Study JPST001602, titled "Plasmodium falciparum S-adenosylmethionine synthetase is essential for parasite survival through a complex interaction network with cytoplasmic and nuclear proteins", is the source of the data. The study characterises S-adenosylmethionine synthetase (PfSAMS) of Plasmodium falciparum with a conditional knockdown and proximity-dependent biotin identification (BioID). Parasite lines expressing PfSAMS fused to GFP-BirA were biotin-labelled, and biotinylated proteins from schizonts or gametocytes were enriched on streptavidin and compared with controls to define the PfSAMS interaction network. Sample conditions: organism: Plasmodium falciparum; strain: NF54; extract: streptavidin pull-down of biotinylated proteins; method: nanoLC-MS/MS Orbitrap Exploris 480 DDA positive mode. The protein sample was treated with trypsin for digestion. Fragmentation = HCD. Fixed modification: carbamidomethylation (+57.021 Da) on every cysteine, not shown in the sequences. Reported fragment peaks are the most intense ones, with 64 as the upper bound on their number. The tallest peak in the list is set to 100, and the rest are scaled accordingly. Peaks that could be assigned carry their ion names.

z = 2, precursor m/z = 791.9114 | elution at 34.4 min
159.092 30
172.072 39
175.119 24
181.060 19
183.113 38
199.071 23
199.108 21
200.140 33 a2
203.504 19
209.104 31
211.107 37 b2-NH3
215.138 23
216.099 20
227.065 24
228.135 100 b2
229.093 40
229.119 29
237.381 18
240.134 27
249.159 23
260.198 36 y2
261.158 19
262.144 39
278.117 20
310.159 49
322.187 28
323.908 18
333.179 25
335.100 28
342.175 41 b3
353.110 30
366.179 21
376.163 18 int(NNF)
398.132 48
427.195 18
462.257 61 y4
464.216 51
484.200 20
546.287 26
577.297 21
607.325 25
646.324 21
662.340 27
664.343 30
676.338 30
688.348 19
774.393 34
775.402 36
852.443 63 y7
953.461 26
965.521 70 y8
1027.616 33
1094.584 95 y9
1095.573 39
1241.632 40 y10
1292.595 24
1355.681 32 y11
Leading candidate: LNNFEINYISDIK - firm, 99%
Theoretical neutral mass: 1581.8039 Da
Mass error: +2.8 ppm
Intensity explained: 33%